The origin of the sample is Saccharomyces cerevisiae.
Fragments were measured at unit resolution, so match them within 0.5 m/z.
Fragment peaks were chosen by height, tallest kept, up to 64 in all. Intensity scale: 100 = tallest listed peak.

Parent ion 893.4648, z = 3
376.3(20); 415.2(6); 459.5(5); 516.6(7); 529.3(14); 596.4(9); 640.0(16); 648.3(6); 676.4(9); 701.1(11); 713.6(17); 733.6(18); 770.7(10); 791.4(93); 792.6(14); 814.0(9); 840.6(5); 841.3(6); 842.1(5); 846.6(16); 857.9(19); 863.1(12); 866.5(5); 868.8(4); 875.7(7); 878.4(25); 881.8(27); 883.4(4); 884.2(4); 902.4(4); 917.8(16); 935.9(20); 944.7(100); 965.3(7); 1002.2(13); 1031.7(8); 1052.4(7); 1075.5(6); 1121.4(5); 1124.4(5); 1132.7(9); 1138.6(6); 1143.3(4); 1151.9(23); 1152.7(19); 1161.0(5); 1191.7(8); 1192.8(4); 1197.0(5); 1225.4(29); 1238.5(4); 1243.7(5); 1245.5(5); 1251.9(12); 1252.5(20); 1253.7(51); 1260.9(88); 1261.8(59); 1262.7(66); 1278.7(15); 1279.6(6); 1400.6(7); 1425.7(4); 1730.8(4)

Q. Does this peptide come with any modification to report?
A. Yes. Reportable: a TMT 6/10/11-plex tag on the N-terminus, carbamidomethylation on C14, a TMT 6/10/11-plex tag on K18 and a TMT 6/10/11-plex tag on K19.

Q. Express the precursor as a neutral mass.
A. That works out to 2677.373 Da: (m/z − 1.00728) × 3.

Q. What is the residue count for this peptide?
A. It contains 19 residues.

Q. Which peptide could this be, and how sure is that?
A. (tmt)-GGANFDSSSSNFSC(cam)NALK(tmt)K(tmt) (99%)

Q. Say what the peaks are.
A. 376.3 y1+ | 733.6 y2+ | 846.6 y3+ | 917.8 y4+ | 459.5 y4++ | 1031.7 y5+ | 516.6 y5++ | 1191.7 y6+ | 596.4 y6++ | 1278.7 y7+ | 640.0 y7++ | 1425.7 y8+ | 713.6 y8++ | 770.7 y9++ | 814.0 y10++ | 857.9 y11++ | 944.7 y13++ | 1002.2 y14++ | 1075.5 y15++ | 1132.7 y16++ | 1197.0 y18++ | 415.2 b3+ | 529.3 b4+ | 676.4 b5+ | 791.4 b6+ | 878.4 b7+ | 965.3 b8+ | 1052.4 b9+ | 1253.7 b11+ | 1400.6 b12+ | 701.1 b12++ | 881.8 b15++ | 1151.9 b18++ | 1143.3 b18-H2O++ | 648.3 a5+ | 792.6 b6+ iso1 | 1192.8 y6+ iso1 | 1279.6 y7+ iso1